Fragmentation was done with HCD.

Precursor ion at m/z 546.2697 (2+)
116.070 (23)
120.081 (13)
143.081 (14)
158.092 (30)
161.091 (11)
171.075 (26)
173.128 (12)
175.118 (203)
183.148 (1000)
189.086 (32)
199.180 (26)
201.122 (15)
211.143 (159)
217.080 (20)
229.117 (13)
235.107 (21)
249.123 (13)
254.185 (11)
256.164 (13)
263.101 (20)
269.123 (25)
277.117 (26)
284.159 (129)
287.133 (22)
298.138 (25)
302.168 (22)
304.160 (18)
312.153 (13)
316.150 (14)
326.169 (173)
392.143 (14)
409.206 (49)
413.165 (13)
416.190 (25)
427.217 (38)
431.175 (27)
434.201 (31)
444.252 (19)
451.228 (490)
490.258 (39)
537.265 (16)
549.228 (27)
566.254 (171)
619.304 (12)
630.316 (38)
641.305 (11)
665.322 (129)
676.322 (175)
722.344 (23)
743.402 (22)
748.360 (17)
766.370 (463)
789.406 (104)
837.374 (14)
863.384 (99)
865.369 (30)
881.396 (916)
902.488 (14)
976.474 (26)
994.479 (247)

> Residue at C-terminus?
Arginine, R.

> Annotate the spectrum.
175.118: y1 +R | 304.160: y2 +E | 451.228: y3 +F | 566.254: y4 +D | 665.322: y5 +V | 766.370: y6 +T | 881.396: y7 +D | 994.479: y8 +I | 211.143: b2 +PI | 326.169: b3 +D | 427.217: b4 +T | 641.305: b6 +VD | 158.092: y1-NH3 | 287.133: y2-NH3 | 434.201: y3-NH3 | 549.228: y4-NH3 | 748.360: y6-H2O | 863.384: y7-H2O | 976.474: y8-H2O | 409.206: b4-H2O | 183.148: a2 | 537.265: prec-H2O 2+ | 173.128: int. TV-CO | 189.086: int. DT-CO | 201.122: int. TV | 217.080: int. DT | 229.117: int. ID | 235.107: int. DF-CO | 249.123: int. FE-CO | 263.101: int. DF | 277.117: int. FE | 298.138: int. DTV-H2O | 316.150: int. DTV | 392.143: int. DFE | 431.175: int. DTVD | 120.081: immonium F

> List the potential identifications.
PIDTVDFER
Est. probability: 99%

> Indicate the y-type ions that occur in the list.
y1, y2, y3, y4, y5, y6, y7 and y8.

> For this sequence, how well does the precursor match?
Error -4.2 ppm vs. calculated m/z 546.2720.

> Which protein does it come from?
Glutamine--tRNA ligase (QARS1, P47897), residues 101 to 109.

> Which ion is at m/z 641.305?
m/z 641.305 is due to b6, that is, the first 6 residues (PIDTVD), charge 1+.